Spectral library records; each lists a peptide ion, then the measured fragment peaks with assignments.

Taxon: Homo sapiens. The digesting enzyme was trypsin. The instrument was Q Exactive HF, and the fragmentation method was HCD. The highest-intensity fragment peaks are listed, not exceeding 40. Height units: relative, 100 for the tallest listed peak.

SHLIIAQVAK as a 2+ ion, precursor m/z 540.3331
120.081	40.0
129.102	100.0 [y1-H2O]
130.086	40.9 [y1-NH3]
133.043	34.1
136.076	50.1
141.066	17.4
147.113	58.9 [y1]
159.077	12.3
175.119	42.5
185.129	16.7
208.072	17.6
210.025	20.8
218.150	20.2 [y2]
225.098	86.0 [b2]
230.113	20.1
236.052	25.0
244.166	40.1
249.160	13.1
264.047	15.7
289.162	15.4
290.146	26.3
301.059	33.5
303.056	12.8
338.182	38.3 [b3]
388.230	26.3
419.033	13.3
461.271	15.2
501.315	15.5
588.347	56.7
590.315	19.9
629.399	13.6 [y6]
630.176	14.7
636.241	18.7
661.351	20.4
717.388	26.0
742.482	22.4 [y7]
743.261	17.2
765.283	13.0
818.437	50.1
855.566	24.3 [y8]
Probability: 99%